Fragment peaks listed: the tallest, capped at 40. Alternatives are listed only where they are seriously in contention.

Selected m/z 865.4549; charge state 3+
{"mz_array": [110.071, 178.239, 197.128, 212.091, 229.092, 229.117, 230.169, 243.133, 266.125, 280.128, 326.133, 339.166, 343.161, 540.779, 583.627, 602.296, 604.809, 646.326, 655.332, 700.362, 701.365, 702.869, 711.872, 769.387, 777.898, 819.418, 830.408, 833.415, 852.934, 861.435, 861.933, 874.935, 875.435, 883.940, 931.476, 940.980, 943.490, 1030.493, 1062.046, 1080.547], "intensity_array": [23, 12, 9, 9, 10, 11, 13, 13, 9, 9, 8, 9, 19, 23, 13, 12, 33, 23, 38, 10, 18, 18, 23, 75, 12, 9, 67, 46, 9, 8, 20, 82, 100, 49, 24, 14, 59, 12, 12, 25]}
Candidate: [TMT6plex]-EENVEIHQTLDQTLLELNNL
Probability correct: 99%
Also possible: nothing close
Modifications: a TMT 6/10/11-plex tag on the N-terminus | Calculated monoisotopic mass: 2593.3438 Da | Backbone bonds with an ion: 11 of 19 | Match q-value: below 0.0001 | Taxon: Felis catus | Precursor neutral mass: 2593.343 Da | Order not shown by the fragments: E1-N3, L14-L20
Fragment ions: 602.296 b3, 701.365 b4, 830.408 b5, 943.490 b6, 1080.547 b7, 540.779 b7²⁺, 604.809 b8²⁺, 655.332 b9²⁺, 711.872 b10²⁺, 769.387 b11²⁺, 833.415 b12²⁺, 883.940 b13²⁺, 229.117 y2-NH3, 343.161 y3-NH3, 646.326 b9-H2O²⁺, 702.869 b10-H2O²⁺, 874.935 b13-H2O²⁺, 931.476 b14-H2O²⁺, 229.092 internal NN, 243.133 internal EI, 266.125 internal HQ, 110.071 H immonium, 230.169 tag ion, 875.435 b13-H2O²⁺ isotope

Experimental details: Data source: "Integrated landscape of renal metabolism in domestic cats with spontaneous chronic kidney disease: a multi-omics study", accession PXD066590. The sample was taken from Felis catus. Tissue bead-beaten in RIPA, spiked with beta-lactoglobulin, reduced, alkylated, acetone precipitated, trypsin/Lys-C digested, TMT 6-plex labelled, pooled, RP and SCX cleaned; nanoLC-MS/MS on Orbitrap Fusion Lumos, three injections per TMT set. Peptides were produced with trypsin as the protease. Instrument of acquisition: Orbitrap Fusion Lumos.